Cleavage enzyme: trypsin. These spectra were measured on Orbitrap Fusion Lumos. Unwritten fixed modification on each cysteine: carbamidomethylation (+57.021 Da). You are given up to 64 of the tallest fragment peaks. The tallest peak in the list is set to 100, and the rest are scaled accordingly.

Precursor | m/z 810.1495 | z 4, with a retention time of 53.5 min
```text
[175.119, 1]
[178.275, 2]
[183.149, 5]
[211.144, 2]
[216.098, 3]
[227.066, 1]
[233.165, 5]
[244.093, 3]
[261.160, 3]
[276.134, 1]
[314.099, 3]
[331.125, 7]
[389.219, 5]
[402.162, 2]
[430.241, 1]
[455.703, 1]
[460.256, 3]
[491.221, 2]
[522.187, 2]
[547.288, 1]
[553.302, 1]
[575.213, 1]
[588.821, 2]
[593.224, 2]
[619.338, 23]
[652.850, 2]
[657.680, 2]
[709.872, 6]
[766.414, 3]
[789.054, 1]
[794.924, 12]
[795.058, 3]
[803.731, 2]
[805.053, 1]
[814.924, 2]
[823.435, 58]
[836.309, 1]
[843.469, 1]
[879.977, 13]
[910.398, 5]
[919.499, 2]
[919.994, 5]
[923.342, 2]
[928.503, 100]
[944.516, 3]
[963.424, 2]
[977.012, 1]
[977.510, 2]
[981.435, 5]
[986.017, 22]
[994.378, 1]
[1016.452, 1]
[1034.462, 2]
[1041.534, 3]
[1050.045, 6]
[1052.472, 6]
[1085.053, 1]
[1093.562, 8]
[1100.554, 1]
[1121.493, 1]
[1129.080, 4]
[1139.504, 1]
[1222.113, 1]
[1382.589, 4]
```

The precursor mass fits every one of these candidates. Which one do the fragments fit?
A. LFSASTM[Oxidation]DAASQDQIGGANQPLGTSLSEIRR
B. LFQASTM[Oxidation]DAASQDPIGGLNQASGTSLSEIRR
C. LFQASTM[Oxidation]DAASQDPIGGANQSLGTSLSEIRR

Best fit: B
The b and y ion matches total 2 for A, 26 for B and 22 for C.

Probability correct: 0.99
Marked peaks:
175.119	y1
183.149	internal PI-CO
211.144	internal PI
216.098	internal SQ
233.165	a2
244.093	internal QD
261.160	b2
276.134	internal FQ
331.125	internal SQD
389.219	b3
402.162	internal ASQD
460.256	b4
547.288	b5
553.302	y10++
588.821	y11++
619.338	y18+++
652.850	y12++
657.680	y19+++
709.872	y13++
766.414	y14++
794.924	y15++
814.924	y16-NH3++
823.435	y16++
843.469	y7-NH3
879.977	y17++
910.398	b8
919.499	y18-H2O++
919.994	y18-NH3++
928.503	y18++
944.516	y8-NH3
963.424	b9-H2O
977.012	y19-H2O++
977.510	y19-NH3++
981.435	b9
986.017	y19++
1034.462	b10-H2O
1041.534	y20-NH3++
1050.045	y20++
1052.472	b10
1085.053	y21-NH3++
1093.562	y21++
1121.493	b11-H2O
1129.080	y22++
1139.504	b11
1222.113	y24++
1382.589	b13